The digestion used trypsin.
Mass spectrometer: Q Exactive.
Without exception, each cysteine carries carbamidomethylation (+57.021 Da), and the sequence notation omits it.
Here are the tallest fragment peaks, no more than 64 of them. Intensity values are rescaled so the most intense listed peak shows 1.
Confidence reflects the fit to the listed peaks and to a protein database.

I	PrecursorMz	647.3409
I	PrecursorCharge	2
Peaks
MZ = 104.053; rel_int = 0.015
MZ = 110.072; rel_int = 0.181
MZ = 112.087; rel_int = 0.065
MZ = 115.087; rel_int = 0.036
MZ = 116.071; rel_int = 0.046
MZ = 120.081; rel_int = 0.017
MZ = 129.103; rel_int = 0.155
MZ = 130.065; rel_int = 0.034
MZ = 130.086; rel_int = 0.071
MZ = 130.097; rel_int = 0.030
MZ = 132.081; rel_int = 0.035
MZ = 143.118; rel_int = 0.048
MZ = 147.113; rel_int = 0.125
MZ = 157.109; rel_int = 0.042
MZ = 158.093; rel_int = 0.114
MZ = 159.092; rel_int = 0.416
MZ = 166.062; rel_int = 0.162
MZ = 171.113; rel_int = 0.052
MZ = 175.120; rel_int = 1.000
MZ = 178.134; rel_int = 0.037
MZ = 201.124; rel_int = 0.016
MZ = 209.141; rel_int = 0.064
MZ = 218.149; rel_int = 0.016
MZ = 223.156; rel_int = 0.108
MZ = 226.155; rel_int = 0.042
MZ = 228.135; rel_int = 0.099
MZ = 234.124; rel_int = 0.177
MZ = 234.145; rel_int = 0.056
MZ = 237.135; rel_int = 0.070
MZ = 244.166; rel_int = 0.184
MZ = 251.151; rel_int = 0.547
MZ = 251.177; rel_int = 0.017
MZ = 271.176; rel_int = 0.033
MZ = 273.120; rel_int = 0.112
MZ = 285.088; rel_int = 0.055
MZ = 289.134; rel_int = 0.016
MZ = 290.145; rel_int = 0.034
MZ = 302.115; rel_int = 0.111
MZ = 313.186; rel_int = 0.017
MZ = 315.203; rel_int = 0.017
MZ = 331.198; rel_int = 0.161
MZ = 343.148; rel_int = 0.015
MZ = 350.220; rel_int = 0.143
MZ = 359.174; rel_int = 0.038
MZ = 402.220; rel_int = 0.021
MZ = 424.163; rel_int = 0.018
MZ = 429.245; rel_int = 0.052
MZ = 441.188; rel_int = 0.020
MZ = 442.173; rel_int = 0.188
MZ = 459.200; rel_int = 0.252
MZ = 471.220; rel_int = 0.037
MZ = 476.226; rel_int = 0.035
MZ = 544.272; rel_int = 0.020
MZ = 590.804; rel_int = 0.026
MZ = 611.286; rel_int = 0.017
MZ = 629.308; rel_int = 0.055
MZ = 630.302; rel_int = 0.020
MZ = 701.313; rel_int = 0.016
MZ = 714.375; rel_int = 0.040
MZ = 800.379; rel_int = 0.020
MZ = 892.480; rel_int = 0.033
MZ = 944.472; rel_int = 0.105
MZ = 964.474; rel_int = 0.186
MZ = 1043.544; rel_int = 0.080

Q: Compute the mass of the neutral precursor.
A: Mass (neutral) 1292.667 Da, computed as (m/z − 1.00728) × 2.

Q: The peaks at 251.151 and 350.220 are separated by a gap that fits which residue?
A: For a gap of 99.069, the match is valine (V), with residue mass 99.068.

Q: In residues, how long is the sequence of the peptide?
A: A total of 12 residues.

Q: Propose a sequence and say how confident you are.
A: LHVTEGIDNAPK
Posterior probability: 0.99

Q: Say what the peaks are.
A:
147.113,y1
244.166,y2
315.203,y3
429.245,y4
544.272,y5
714.375,y7
944.472,y9
1043.544,y10
590.804,y11^2+
251.151,b2
350.220,b3
129.103,y1-H2O
130.086,y1-NH3
226.155,y2-H2O
223.156,a2
110.072,immonium H

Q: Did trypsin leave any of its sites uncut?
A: Missed sites: 0.